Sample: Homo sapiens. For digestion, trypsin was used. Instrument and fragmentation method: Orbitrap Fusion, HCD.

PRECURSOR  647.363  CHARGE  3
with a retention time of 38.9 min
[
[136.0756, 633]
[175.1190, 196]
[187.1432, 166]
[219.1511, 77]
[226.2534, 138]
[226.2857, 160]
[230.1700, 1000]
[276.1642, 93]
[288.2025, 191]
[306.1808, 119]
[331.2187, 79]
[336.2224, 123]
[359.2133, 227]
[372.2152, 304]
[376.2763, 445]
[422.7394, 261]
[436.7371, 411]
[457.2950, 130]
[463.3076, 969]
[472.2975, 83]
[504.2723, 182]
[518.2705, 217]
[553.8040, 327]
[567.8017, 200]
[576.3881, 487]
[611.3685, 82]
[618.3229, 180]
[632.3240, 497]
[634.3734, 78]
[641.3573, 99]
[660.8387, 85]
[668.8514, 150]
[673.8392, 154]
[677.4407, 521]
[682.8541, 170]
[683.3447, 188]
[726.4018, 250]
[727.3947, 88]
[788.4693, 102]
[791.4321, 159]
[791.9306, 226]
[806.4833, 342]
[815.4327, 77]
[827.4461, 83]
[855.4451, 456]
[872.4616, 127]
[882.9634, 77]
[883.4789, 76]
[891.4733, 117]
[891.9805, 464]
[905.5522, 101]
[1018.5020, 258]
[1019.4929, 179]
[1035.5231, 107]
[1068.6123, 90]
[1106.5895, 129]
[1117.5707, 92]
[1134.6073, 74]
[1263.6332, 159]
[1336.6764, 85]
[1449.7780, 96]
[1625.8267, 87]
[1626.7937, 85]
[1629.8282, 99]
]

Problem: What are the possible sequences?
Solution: (+229.16)-EIRDEYVETLSK(+229.16) [secure, 99%]

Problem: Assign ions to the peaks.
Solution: 230.1700 is cleaved tag; 463.3076 is y2; 136.0756 is immonium Y; 677.4407 is y4; 632.3240 is b8^2; 576.3881 is y3; 855.4451 is b5-NH3; 376.2763 is y1; 436.7371 is b5^2; 806.4833 is y5; 372.2152 is b4^2; 1018.5020 is b6-NH3; 726.4018 is b4-NH3; 359.2133 is b1; 791.9306 is y11^2 13C; 518.2705 is b6^2; 567.8017 is b7^2; 682.8541 is b9^2; 791.4321 is y11^2; 1263.6332 is b8; 673.8392 is b9-H2O^2; 872.4616 is b5; 1035.5231 is b6; 788.4693 is y5-H2O; 905.5522 is y6; 641.3573 is parent-H2O^3; 1117.5707 is b7-NH3; 1068.6123 is y7; 472.2975 is b2; 611.3685 is b3-NH3; 331.2187 is a1; 1134.6073 is b7

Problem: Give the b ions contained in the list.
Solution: b1, b2, b4, b5, b6, b7, b8 and b9.